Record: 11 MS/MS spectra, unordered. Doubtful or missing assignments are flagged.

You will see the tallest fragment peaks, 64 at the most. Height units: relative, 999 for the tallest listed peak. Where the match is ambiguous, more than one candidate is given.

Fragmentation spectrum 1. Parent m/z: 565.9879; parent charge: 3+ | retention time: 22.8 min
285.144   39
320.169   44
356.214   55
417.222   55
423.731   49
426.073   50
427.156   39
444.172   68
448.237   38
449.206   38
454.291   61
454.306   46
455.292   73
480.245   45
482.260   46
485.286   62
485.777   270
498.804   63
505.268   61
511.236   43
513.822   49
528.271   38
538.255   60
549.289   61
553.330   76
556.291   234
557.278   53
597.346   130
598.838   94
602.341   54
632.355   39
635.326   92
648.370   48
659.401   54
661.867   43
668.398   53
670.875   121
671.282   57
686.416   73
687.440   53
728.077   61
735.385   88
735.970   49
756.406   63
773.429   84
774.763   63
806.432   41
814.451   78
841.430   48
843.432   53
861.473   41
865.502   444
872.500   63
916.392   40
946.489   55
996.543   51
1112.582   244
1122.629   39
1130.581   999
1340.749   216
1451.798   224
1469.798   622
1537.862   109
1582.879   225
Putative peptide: IIEFAEKPKGEH(+57.02)LK - 30% or IIEFAEKPK(+57.02)GEHLK - 5%
These differ only in where the modification sits.
What each peak is under the best match: {"1469.798": "y12", "865.502": "y7", "1582.879": "y13", "1451.798": "y12-18", "1340.749": "y11", "597.346": "y10^2", "670.875": "y11^2", "735.385": "y12^2", "814.451": "b7-17", "485.286": "b4-18", "454.291": "y3", "356.214": "b3", "661.867": "y11-18^2", "1122.629": "y9"}

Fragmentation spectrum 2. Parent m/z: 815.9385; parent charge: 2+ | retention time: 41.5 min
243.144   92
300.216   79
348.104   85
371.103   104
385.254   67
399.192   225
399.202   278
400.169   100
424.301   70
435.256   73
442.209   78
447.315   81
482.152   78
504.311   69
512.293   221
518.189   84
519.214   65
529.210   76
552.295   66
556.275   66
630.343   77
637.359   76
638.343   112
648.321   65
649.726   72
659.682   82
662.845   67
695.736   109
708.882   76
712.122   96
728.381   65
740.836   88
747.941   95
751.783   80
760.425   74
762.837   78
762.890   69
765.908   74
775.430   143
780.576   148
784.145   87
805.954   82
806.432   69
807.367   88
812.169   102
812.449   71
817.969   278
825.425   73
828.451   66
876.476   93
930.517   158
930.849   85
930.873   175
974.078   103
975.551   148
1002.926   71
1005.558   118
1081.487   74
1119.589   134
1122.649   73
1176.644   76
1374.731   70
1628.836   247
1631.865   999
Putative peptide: (+57.02)-VNQIGSVTESIEAVK - 35%
What each peak is: {"399.202": "b3", "512.293": "b4", "975.551": "y9", "775.430": "y7", "1119.589": "y11", "638.343": "b6-18", "876.476": "y8", "243.144": "a2", "552.295": "b5-17"}

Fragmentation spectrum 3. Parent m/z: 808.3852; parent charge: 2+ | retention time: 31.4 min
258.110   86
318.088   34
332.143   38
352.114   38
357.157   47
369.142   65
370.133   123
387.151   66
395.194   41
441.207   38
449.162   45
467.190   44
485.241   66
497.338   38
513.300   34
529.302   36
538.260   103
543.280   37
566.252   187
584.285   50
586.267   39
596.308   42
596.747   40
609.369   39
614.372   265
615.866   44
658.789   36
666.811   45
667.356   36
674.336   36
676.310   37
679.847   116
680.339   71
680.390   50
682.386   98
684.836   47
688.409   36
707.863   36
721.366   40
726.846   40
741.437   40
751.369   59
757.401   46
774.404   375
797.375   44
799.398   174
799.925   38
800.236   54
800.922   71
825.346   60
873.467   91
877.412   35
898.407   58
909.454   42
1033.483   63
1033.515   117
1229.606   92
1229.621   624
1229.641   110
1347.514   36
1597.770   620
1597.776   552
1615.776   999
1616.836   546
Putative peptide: QEEPVC(+57.02)VC(+57.02)PTLRQ - 99%
Precursor mass error: +4.0 ppm
What each peak is: {"1615.776": "prec", "774.404": "y6", "614.372": "y5", "566.252": "b5-17", "799.398": "prec-18^2", "370.133": "b3-17", "679.847": "y11^2", "1229.606": "y10", "873.467": "y7", "258.110": "b2", "387.151": "b3", "369.142": "b3-18", "1033.483": "y8", "825.346": "b7-17", "726.846": "b12-17^2"}

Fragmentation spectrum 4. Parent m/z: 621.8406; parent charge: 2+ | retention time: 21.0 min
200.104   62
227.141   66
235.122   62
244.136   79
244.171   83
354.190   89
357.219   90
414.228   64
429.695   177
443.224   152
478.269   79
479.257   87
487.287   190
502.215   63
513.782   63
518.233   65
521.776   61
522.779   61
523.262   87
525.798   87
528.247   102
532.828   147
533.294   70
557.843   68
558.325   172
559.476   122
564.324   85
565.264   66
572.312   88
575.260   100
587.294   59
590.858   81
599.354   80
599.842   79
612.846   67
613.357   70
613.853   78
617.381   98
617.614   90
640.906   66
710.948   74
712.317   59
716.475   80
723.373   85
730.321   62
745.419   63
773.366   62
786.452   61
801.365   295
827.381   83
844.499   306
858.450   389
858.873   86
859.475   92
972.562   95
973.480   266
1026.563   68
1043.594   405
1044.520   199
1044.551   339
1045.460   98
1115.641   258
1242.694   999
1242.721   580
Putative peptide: no confident match

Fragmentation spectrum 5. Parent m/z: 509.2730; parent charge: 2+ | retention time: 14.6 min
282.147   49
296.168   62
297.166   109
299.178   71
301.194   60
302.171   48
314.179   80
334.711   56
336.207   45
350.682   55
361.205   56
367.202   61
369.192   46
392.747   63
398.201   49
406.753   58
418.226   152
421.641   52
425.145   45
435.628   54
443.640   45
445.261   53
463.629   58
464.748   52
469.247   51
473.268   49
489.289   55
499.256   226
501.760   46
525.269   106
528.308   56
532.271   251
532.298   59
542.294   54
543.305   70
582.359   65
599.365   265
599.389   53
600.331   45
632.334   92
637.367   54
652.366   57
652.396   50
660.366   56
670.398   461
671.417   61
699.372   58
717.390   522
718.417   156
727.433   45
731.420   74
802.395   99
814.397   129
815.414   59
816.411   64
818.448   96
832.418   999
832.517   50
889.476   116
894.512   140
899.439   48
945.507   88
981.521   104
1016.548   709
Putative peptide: ALDGKNGWR selected as M+1 - 99%
What each peak is: {"832.418": "y7", "1016.548": "prec", "717.390": "y6", "532.271": "y4", "418.226": "y3", "945.507": "y8", "361.205": "y2", "660.366": "y5", "350.682": "y6-17^2", "282.147": "b3-18"}

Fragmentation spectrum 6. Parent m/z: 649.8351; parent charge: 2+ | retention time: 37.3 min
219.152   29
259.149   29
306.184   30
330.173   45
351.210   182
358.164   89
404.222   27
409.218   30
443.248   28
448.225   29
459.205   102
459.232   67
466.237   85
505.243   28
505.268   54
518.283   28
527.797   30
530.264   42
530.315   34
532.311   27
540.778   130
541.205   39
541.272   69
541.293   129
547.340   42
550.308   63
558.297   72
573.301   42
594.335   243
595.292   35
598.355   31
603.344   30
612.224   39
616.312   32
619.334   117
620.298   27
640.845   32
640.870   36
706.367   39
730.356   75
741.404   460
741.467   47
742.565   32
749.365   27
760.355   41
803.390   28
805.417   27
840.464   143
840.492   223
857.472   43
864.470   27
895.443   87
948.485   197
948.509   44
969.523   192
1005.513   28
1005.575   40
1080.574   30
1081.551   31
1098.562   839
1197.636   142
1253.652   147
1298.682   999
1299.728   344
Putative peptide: TVEEVFKDFK(+57.02) - 65%
What each peak is: {"1298.682": "prec", "1098.562": "y8", "741.404": "y5", "594.335": "y4", "948.485": "b8", "969.523": "y7", "351.210": "y2", "840.464": "y6", "1197.636": "y9", "540.778": "y8-18^2", "358.164": "internal VEE", "466.237": "y3", "541.272": "y8-17^2", "330.173": "b3", "640.845": "prec-18^2", "1081.551": "y8-17", "448.225": "y3-18"}

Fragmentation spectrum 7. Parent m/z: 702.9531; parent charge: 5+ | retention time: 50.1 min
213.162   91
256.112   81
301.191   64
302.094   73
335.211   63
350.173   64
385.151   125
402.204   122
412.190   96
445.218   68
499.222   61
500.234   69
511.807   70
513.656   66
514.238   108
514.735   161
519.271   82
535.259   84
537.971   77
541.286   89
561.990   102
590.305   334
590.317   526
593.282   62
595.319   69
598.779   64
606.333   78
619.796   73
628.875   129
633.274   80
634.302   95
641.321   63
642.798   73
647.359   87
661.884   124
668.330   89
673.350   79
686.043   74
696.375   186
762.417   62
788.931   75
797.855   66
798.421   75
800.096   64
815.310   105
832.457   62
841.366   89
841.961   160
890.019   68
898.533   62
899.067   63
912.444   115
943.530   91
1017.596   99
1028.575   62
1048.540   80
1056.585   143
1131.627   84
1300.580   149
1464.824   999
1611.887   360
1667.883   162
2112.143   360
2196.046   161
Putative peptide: LVRPDDTDDADSVGDGSLAFPNHVSVKIPFGNR - 90%
Precursor mass error: +3.3 ppm
What each peak is: {"1464.824": "y13", "1611.887": "y14", "2112.143": "y20", "590.305": "y5", "696.375": "b6", "841.961": "y15^2", "1300.580": "b12", "912.444": "b8", "514.238": "b9^2", "1017.596": "y9", "213.162": "b2", "647.359": "y18^3", "537.971": "y14^3"}

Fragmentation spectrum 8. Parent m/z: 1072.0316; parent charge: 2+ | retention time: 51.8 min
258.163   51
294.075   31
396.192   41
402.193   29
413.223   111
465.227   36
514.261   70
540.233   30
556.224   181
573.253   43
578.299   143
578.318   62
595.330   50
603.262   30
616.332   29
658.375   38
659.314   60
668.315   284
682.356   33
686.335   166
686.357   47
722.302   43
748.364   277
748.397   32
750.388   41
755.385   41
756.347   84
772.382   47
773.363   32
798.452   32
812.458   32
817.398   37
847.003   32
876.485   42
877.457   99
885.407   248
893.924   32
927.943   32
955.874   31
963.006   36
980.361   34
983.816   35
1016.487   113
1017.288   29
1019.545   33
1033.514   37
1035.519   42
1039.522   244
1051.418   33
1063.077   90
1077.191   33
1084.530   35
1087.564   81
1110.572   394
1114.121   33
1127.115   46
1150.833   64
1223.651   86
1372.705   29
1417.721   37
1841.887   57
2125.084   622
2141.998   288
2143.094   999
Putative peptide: (+57.02)-QVQC(+57.02)ISFIAYKPPSFTEA - 35%
What each peak is: {"1110.572": "y10", "668.315": "b5-18", "748.364": "y7", "1039.522": "y9", "556.224": "b4-17", "686.335": "b5", "1016.487": "b8-17", "413.223": "b3", "1223.651": "y11", "756.347": "b6-17", "659.314": "internal PPSFTE", "1841.887": "y16-17", "573.253": "b4", "396.192": "b3-17", "1033.514": "b8", "963.006": "b16^2", "773.363": "b6"}

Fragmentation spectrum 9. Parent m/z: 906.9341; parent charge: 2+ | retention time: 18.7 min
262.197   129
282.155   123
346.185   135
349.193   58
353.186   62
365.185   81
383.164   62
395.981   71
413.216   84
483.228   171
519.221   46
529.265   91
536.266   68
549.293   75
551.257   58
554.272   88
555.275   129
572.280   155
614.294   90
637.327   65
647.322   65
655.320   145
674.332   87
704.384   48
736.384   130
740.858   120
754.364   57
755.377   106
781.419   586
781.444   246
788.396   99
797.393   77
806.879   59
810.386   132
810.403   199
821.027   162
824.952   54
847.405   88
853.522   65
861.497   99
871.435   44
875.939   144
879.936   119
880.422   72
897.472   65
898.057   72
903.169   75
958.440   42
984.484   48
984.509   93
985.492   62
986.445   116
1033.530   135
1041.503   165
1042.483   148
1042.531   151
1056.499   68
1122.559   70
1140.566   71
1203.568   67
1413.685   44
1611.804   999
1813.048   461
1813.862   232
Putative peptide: SNPTTATVGSSSSSSISSR - 90%
Precursor mass error: +2.2 ppm
What each peak is: {"1611.804": "y17", "810.403": "y8", "483.228": "b5-18", "1041.503": "y11", "572.280": "b6", "655.320": "b7-18", "986.445": "b11-17", "755.377": "b8-17", "554.272": "b6-18", "797.393": "y17-18^2", "549.293": "y5", "880.422": "y9-17", "1140.566": "y12", "1122.559": "y12-18", "383.164": "b4-17", "349.193": "y3", "754.364": "b8-18", "984.484": "y10", "1413.685": "y15"}

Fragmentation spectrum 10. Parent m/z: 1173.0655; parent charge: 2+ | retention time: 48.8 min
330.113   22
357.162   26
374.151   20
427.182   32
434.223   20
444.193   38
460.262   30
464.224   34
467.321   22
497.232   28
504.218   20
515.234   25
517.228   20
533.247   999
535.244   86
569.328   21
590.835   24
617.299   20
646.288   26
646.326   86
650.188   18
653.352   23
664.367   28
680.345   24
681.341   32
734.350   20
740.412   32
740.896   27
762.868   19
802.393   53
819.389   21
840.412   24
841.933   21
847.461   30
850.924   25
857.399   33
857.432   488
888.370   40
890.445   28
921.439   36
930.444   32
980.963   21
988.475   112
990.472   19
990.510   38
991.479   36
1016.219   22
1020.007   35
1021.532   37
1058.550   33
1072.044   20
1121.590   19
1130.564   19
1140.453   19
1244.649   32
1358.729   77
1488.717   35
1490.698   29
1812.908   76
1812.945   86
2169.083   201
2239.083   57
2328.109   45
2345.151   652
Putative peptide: IAATMENAQKGEIMPNIPQMSA - 90%
Precursor mass error: -2.6 ppm; Protein match: Maltose/maltodextrin-binding periplasmic protein (malE, P0AEX9)
What each peak is: {"533.247": "y5", "2345.151": "prec", "857.432": "y8", "2169.083": "b20", "988.475": "y9", "646.326": "y6", "1812.908": "b17", "2239.083": "b21-17", "802.393": "b8", "444.193": "internal PQMS", "1488.717": "b14", "1058.550": "b10", "930.444": "b9", "357.162": "internal PQM", "515.234": "y5-18", "840.412": "y8-17", "617.299": "b6"}

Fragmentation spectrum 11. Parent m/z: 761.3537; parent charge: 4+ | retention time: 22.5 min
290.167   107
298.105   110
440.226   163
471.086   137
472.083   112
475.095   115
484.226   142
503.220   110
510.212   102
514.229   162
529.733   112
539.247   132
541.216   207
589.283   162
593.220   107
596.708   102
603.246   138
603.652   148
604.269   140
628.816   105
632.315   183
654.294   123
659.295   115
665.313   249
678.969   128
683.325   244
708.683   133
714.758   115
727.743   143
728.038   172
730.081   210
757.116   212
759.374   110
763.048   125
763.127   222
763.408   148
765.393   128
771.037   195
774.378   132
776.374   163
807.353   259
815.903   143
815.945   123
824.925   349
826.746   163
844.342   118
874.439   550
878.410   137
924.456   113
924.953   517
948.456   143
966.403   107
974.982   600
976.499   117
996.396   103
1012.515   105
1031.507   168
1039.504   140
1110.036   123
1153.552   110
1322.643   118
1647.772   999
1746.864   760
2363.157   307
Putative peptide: SLDSYNQASQTTVTGQAHDQQVQN(+0.98)GHAR - 50% or SLDSYNQASQTTVTGQAHDQQVQ(+0.98)NGHAR - 5%
These differ only in where the modification sits.
What each peak is under the best match: {"1647.772": "y15", "1746.864": "y16", "974.982": "y18^2", "2363.157": "y22", "683.325": "y6", "757.116": "prec-17^4", "924.456": "y17^2", "1153.552": "y10", "966.403": "b9"}

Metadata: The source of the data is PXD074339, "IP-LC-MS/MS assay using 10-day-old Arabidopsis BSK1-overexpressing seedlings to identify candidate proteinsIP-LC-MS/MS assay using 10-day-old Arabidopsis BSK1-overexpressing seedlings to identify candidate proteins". The sample comes from Arabidopsis thaliana. Seedling proteins extracted in sucrose/Tris buffer, anti-GFP magnetic bead immunoprecipitation, DTT reduction, iodoacetamide alkylation, trypsin digestion; Easy-nLC 1200 coupled to timsTOF Pro LC-MS/MS. Sample conditions: material: seedlings; time: 10 days; extract: anti-GFP immunoprecipitation. The digestion used trypsin. Setup: timsTOF Pro, CID.